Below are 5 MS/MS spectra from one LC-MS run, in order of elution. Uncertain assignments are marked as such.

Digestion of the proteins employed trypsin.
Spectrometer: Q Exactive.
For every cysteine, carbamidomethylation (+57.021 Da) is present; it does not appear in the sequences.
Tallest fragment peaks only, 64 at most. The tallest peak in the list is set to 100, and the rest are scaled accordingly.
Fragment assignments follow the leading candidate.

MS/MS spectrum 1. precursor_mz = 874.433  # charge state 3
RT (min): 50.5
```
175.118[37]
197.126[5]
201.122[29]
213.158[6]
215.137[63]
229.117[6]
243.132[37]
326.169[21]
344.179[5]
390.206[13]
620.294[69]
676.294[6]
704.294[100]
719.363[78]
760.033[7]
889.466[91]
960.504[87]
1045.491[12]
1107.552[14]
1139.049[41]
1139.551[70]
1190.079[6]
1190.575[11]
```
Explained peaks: 889.47 = y9 | 960.50 = y10 | 719.36 = y7 | 1139.55 = y22^2 isotope | 620.29 = y6 | 215.14 = a2 | 1139.05 = y22^2 | 243.13 = b2 | 175.12 = y1 | 201.12 = int. VT | 326.17 = b3-H2O | 390.21 = y4 | 213.16 = int. IV | 229.12 = int. DI | 344.18 = b3
Rank 1: ELTPSM(+15.99)TADIDKENVAGIVTETGGR picked at isotope +1 - 85%
Calculated mass: 2619.2698 Da
Matched intensity: 80%
Backbone bonds with an ion: 8 of 24
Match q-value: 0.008

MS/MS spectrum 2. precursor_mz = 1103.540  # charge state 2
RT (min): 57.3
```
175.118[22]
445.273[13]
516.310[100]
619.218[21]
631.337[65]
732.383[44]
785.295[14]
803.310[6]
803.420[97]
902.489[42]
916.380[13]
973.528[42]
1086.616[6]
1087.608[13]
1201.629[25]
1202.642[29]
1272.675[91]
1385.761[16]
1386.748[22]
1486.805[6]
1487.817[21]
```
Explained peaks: 516.31 = y5 | 803.42 = y8 | 1272.68 = y13 | 631.34 = y6 | 732.38 = y7 | 902.49 = y9 | 973.53 = y10 | 1202.64 = y12 isotope | 1201.63 = y12 | 619.22 = b6 | 1385.76 = y14 | 445.27 = y4 | 916.38 = b9-H2O | 1086.62 = y11 | 1486.81 = y15 | 803.31 = b8-H2O
Rank 1: SGETEDTTIADLAVATN(+0.98)AGQIK - 99%
Calculated mass: 2205.0649 Da
Matched intensity: 87%
Backbone bonds with an ion: 13 of 21
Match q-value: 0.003

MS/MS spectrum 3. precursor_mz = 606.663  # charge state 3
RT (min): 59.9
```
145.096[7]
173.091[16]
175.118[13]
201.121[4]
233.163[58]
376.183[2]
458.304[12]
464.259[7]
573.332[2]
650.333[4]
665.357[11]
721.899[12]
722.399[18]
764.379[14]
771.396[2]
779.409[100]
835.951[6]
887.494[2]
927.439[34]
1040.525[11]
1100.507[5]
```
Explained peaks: 779.41 = y13^2 | 233.16 = a2 | 722.40 = y12^2 isotope | 175.12 = y1 | 458.30 = y4 | 721.90 = y12^2 | 665.36 = y11^2 | 835.95 = y14^2 | 376.18 = b3 | 573.33 = y5
Rank 1: FIDLTREQ(+0.98)QLDVIAR - 50% or FIDLTREQQ(+0.98)LDVIAR - 45%

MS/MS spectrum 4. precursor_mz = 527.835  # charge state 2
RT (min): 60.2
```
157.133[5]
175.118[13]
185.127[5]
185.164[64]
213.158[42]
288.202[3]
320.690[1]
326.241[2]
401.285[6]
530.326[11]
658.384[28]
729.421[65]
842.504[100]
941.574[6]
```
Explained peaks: 842.50 = y7 | 729.42 = y6 | 185.16 = a2 | 213.16 = b2 | 658.38 = y5 | 175.12 = y1 | 530.33 = y4 | 941.57 = y8 | 401.29 = y3 | 185.13 = int. IA | 157.13 = int. IA-CO | 288.20 = y2 | 326.24 = b3
Rank 1: LVIAQQ(+0.98)LLR - 95%
Calculated mass: 1053.6546 Da
Matched intensity: 100%
Backbone bonds with an ion: 8 of 8
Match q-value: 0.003

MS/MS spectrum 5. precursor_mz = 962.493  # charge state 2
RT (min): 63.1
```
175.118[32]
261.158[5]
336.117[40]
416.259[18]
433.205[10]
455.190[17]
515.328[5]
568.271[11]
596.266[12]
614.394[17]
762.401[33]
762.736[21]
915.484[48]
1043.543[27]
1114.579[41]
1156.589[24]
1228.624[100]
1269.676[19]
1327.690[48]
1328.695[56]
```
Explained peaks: 1228.62 = y12 | 1328.70 = y13 isotope | 1327.69 = y13 | 915.48 = y9 | 1114.58 = y11 | 336.12 = b3 | 175.12 = y1 | 1043.54 = y10 | 416.26 = y4 | 614.39 = y6 | 596.27 = b5 | 568.27 = a5 | 433.21 = int. GDFL | 261.16 = int. FL | 515.33 = y5
Rank 1: YGDFLVNAQGEDVVAGIR picked at isotope +1 - 99%
Calculated mass: 1921.9534 Da
Matched intensity: 81%
Backbone bonds with an ion: 10 of 17
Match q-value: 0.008